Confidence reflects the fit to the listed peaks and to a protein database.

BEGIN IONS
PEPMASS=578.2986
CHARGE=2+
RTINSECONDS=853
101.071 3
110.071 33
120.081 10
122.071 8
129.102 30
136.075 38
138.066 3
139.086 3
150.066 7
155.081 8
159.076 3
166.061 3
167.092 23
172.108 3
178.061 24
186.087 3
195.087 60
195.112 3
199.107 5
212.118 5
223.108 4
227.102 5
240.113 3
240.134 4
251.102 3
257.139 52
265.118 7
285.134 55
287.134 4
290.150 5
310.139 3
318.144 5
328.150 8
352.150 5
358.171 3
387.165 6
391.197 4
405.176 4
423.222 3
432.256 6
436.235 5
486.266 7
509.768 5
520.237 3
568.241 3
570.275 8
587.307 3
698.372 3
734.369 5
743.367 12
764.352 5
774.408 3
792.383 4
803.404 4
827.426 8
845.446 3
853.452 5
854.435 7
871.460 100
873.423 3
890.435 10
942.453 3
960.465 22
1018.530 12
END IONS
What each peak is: y3 432.256, y6 774.408, y7 871.460, y7^2+ 436.235, y8 1018.530, y8^2+ 509.768, b2 285.134, y1-H2O 129.102, y7-H2O 853.452, y7-NH3 854.435, a2 257.139, immonium H 110.071, immonium F 120.081
ID: HFPNIDREK
Confidence in the match: almost certain, 98%
Modifications: none
Chemical formula: C51H78N16O15
From protein: Cytoplasmic dynein 1 heavy chain 1 (DYNC1H1, Q14204)
Position in protein: 2857-2865
Protein's organism: Homo sapiens
Observed mass: 1154.583 Da

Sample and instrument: The sample was obtained from Homo sapiens. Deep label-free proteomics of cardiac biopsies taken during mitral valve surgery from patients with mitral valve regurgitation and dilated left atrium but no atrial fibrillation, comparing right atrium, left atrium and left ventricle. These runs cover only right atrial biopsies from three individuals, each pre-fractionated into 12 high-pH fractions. Recorded for this sample: material: right atrium biopsy; clinical group: mitral valve regurgitation; fraction: 3. The digesting enzyme was trypsin. Fragmentation was carried out by HCD, with Q Exactive as the instrument.